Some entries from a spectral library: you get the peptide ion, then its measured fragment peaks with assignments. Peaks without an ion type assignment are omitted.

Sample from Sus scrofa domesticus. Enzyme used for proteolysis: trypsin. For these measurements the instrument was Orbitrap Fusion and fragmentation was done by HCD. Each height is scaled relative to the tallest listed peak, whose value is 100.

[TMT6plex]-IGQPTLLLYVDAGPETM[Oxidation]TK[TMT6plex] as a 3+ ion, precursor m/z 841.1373
376.276	100 <y1+>
230.170	97 <cleaved tag>
839.518	95 <b6+>
952.602	86 <b7+>
528.334	51 <b3+>
136.076	47 <imm. Y>
1065.686	42 <b8+>
726.432	39 <b5+>
708.423	35 <b5-H2O+>
661.407	34 <y4-CH4SO+>
944.522	32 <y7-CH4SO+>
887.502	30 <y6-CH4SO+>
477.321	25 <y2+>
1008.522	23 <y7+>
951.499	22 <y6+>
725.407	20 <y4+>
476.254	20 <y6++>
560.360	16 <y3-CH4SO+>
811.524	16 <a6+>
624.357	14 <y3+>
358.265	13 <y1-H2O+>
343.254	13 <b1+>
1130.585	11 <y9-CH4SO+>
1015.560	10 <y8-CH4SO+>
Certainty: 0.99

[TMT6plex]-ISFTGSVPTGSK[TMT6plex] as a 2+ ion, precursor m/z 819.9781
230.170	100 <cleaved tag>
718.429	39 <y5+>
376.276	38 <y1+>
822.455	14 <b6+>
343.254	13 <b1+>
315.260	11 <a1+>
921.520	10 <b7+>
430.286	10 <b2+>
520.328	8 <y3+>
678.401	7 <b4+>
893.527	6 <a7+>
577.353	6 <b3+>
961.548	5 <y8+>
1296.693	5 <y11+>
817.491	5 <y6+>
735.427	4 <b5+>
794.460	4 <a6+>
903.517	4 <b7-H2O+>
120.081	3 <imm. F>
Certainty: 0.99